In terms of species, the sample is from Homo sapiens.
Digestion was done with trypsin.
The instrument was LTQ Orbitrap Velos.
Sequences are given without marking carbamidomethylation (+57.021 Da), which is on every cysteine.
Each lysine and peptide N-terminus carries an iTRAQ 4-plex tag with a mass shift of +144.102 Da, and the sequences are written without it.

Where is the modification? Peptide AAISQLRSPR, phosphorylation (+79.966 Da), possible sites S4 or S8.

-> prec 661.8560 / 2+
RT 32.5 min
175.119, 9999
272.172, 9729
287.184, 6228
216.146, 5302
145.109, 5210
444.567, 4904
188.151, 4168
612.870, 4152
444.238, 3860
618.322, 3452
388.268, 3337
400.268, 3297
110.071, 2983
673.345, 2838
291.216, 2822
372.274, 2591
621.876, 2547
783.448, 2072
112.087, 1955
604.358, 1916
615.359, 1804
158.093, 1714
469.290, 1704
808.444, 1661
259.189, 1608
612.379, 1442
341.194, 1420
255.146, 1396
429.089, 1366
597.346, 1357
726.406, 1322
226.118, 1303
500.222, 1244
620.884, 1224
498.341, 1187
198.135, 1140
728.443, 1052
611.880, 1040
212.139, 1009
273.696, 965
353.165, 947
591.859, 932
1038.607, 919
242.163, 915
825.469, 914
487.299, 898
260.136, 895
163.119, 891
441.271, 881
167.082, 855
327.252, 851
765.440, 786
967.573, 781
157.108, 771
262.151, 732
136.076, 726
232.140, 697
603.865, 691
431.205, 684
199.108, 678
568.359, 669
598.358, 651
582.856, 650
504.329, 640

The modified site is S8, giving AAISQLRS[+79.9663]PR. b4 at 487.299, b5 at 615.359 and b6 at 728.443 can be matched with the modification on S8, but not with it on S4.

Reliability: firm, 99%
Assigned peaks:
m/z 175.12: y1 +R
m/z 272.17: y2 +P
m/z 216.15: b1 +A
m/z 287.18: b2 +A
m/z 400.27: b3 +I
m/z 487.30: b4 +S
m/z 615.36: b5 +Q
m/z 728.44: b6 +L
m/z 157.11: y1-H2O
m/z 158.09: y1-NH3
m/z 255.15: y2-NH3
m/z 341.19: y3-H3PO4
m/z 825.47: y7-H3PO4
m/z 469.29: b4-H2O
m/z 597.35: b5-H2O
m/z 188.15: a1
m/z 259.19: a2
m/z 372.27: a3
m/z 612.87: precursor-H3PO4^2+
m/z 112.09: imm. R-NH3
m/z 145.11: cleaved tag
m/z 598.36: b5-H2O isotope